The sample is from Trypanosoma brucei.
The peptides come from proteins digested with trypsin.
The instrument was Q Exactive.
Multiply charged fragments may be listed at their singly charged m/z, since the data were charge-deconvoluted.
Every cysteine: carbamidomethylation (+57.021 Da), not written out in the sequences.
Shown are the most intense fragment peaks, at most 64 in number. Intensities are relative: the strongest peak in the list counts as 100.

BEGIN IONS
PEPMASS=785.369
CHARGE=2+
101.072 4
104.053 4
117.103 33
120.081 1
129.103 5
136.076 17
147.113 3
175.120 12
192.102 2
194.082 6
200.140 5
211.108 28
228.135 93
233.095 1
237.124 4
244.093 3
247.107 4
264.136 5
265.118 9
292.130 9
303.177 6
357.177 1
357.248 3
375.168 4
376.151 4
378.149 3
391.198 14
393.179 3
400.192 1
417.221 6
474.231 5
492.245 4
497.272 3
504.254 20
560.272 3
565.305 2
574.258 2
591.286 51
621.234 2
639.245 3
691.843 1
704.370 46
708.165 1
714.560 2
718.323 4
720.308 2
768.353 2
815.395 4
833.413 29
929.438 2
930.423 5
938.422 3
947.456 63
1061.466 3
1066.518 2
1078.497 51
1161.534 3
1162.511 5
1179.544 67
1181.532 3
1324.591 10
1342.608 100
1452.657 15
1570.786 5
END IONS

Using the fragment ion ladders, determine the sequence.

Charge 2+ and m/z 785.369 put the neutral mass of the precursor at 1568.723 Da.

Series: y; read from: C-terminus; start: water plus a proton (19.018):
y1 175.120: +156.102 = R
y2 303.177: +128.057 = Q
y3 417.221: +114.044 = N
y4 504.254: +87.033 = S
y5 591.286: +87.032 = S
y6 704.370: +113.084 = L/I
y7 833.413: +129.043 = E
y8 947.456: +114.043 = N
y9 1078.497: +131.041 = M
y10 1179.544: +101.047 = T
y11 1342.608: +163.064 = Y
Subtract the last y ion from the whole peptide (MH+): 227.12 = possibly A + R, or L/I + N, or Q + V (order not shown)

For the b series, read from the N-terminus and start from a proton (1.007):
b2 228.135: +227.128 = possibly A + R, or L/I + N, or Q + V (order not shown)
b3 391.198: +163.063 = Y
b4 492.245: +101.047 = T

That gives [227.128 Da]YTMNELSSNQR; these steps do not settle the rest. L stands for leucine or isoleucine, which have the same mass.

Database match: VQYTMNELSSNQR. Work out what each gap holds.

227.128 Da is VQ, whose residues add up to 227.127.
Whole peptide: calculated 1568.725 Da, measured 1568.723.

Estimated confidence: secure, 99%
Assignments:
101.07 Q immonium
104.05 M immonium
136.08 Y immonium
175.12 y1
200.14 a2
211.11 b2-NH3
228.14 b2
233.10 internal TM
237.12 internal YT-CO
244.09 internal NE
247.11 internal YT-H2O
264.14 internal QY-CO
265.12 internal YT
292.13 internal QY
303.18 y2
357.18 internal NEL
375.17 internal QYT-H2O
391.20 b3
393.18 internal QYT
400.19 y3-NH3
417.22 y3
474.23 y8 2+
492.25 b4
504.25 y4
574.26 y5-NH3
591.29 y5
704.37 y6
720.31 b6-NH3
815.40 y7-H2O
833.41 y7
929.44 y8-H2O
930.42 y8-NH3
947.46 y8
1061.47 y9-NH3
1078.50 y9
1161.53 y10-H2O
1162.51 y10-NH3
1179.54 y10
1324.59 y11-H2O
1342.61 y11
1452.66 y12-H2O